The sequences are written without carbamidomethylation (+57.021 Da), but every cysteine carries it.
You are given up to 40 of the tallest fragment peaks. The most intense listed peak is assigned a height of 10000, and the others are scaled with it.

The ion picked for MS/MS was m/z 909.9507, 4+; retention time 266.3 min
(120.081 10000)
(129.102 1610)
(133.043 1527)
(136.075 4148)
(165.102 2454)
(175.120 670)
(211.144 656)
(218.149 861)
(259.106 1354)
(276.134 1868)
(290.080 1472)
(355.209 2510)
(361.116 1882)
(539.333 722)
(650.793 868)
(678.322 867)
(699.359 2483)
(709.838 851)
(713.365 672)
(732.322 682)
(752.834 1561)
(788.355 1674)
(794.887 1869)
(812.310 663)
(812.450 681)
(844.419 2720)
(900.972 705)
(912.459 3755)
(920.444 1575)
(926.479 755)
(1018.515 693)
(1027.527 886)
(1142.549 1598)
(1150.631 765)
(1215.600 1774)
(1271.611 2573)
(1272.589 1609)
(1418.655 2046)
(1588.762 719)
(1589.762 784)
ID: [+43.0058]-RFQSAAIGALQEASEAYLVGLFEDTNLCAIHAK
Certainty: strong
Modifications: carbamylation on the N-terminus | Chemical formula: C160H250N44O51S | Calculated monoisotopic mass: 3635.8042 Da | Error: -8.4 ppm | Backbone bonds with an ion: 13 of 32 | Source protein: Histone H3.3 (H3-3A, P84243) | Taxon: Homo sapiens
Peak annotations:
immonium F	120.081
y(1)-H2O+	129.102
immonium C(cam)	133.043
immonium Y	136.075
y(2)+	218.149
FQ internal	276.134
y(3)+	355.209
y(5)+	539.333
y(6)+	699.359
y(12)++	709.838
y(14)++	794.887
y(7)+	812.450
y(15)++	844.419
y(16)++	900.972
y(8)+	926.479
y(9)+	1027.527
y(10)+	1142.549
y(11)+	1271.611
y(12)+	1418.655
y(14)+	1588.762
y(14)+ isotope	1589.762

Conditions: The sample was obtained from Homo sapiens. Sample conditions: material: ejaculated spermatozoa. Frag. method: HCD.